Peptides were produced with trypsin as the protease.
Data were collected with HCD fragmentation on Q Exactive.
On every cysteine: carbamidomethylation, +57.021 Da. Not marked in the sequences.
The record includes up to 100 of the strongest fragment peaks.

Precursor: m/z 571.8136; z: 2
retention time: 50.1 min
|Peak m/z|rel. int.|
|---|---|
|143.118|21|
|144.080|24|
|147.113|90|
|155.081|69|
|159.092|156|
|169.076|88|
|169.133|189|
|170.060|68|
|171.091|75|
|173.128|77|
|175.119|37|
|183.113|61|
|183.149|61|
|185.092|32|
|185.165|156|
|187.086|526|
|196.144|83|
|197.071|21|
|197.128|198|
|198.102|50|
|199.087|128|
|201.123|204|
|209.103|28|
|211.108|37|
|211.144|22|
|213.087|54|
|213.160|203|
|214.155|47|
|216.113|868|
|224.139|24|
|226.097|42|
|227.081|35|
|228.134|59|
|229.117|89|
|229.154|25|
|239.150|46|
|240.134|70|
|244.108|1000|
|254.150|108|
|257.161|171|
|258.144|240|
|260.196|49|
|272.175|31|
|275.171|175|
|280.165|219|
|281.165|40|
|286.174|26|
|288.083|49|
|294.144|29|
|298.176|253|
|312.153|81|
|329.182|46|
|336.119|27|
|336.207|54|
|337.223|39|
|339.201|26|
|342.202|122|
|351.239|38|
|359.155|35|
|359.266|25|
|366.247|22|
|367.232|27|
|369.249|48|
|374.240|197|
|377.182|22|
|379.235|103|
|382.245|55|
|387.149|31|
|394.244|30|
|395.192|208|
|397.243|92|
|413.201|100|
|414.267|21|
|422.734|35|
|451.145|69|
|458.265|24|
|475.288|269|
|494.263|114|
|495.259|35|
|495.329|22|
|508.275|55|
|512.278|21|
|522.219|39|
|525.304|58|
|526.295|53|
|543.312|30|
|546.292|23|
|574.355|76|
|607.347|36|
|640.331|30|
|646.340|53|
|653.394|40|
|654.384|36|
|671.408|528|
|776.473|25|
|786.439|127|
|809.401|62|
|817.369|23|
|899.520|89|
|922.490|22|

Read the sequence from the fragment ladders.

Neutral precursor mass: 1141.613 Da, from m/z 571.8136 at charge 2+.

y series from the C-terminal end, starting value H2O + H+ (19.018):
y1 147.113: +128.095 = K
y2 275.171: +128.058 = Q
y3 374.240: +99.069 = V
y4 475.288: +101.048 = T
y5 574.355: +99.067 = V
y6 671.408: +97.053 = P
y7 786.439: +115.031 = D
y8 899.520: +113.081 = L/I
Last y ion to whole peptide (MH+): 243.10 = a mass that would fit D + Q, or E + N, or G + W

Putting the steps together: (243.10 Da)LDPVTVQK. This is not a full sequence. L stands for leucine or isoleucine, which have the same mass.

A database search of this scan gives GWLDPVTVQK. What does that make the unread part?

GW weighs 243.101, for the gap of 243.10.
Total: 1141.613 Da calculated, 1141.613 Da from the precursor.

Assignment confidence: high, 99%
Fragment annotation: 244.108 -> b2, 216.113 -> a2, 671.408 -> y6, 475.288 -> y4, 298.176 -> internal PVT, 258.144 -> y2-NH3, 280.165 -> internal PVT-H2O, 201.123 -> internal VT, 197.128 -> internal PV, 374.240 -> y3, 169.133 -> internal PV-CO, 275.171 -> y2, 257.161 -> y2-H2O, 159.092 -> imm. W, 786.439 -> y7, 413.201 -> internal DPVT, 397.243 -> internal PVTV, 147.113 -> y1, 229.117 -> internal LD, 899.520 -> y8, 312.153 -> internal DPV, 173.128 -> internal VT-CO, 574.355 -> y5, 183.113 -> internal VT-H2O, 228.134 -> internal VQ, 525.304 -> internal PVTVQ, 213.087 -> internal DP, 336.207 -> y6^2, 329.182 -> internal TVQ, 226.097 -> b2-H2O, 653.394 -> y6-H2O, 654.384 -> y6-NH3, 185.092 -> internal DP-CO, 458.265 -> y4-NH3
Likely interfering peptide: QLGLKPGVIYGDDVLK, charge 3, m/z 572.33; its peaks: 260.196 -> y2, 359.266 -> y3, 646.340 -> y6, 809.401 -> y7, 922.490 -> y8